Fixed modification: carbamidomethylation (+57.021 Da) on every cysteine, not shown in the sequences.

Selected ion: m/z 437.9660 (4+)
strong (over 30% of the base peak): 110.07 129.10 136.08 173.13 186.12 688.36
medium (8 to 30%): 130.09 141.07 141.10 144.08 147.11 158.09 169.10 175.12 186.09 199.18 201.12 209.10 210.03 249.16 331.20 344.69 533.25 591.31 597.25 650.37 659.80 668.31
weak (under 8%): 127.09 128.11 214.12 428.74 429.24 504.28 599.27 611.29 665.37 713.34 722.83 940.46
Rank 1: SLNVNGSHNLNNNSHK [0.90]
PTMs: none | Calculated monoisotopic mass: 1747.8350 Da | Precursor error: -0.1 ppm | Intensity explained: 40% | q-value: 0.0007 | Source protein: Uncharacterized protein (PF3D7_0825900, Q8IB92) | Position in protein: 362-377 | Organism: Plasmodium falciparum | Residues the ladder does not order: S1-L2, N3-V4, G6-H8, N9-L10, N11-H15
Assigned peaks: 110.07 imm(H); 129.10 y1-H2O+; 130.09 y1-NH3+; 147.11 y1+; 173.13 a2+; 201.12 b2+; 611.29 y11++; 659.80 y12-NH3++; 668.31 y12++; 713.34 y6+; 940.46 y8+

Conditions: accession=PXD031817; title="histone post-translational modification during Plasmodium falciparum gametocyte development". The sample originates from Plasmodium falciparum 3D7. Saponin-released gametocytes lysed in Triton buffer; histones acid-extracted (0.25 M HCl), TCA-precipitated, separated by SDS-PAGE, three gel slices digested with trypsin, chymotrypsin or elastase; NanoAcquity nanoLC coupled to Q Exactive Plus Orbitrap MS/MS. Recorded for this sample: strain: 3D7; material: gametocytes; extract: acid-extracted histones, in-gel digest. The sample was digested using trypsin. Spectra from Q Exactive Plus.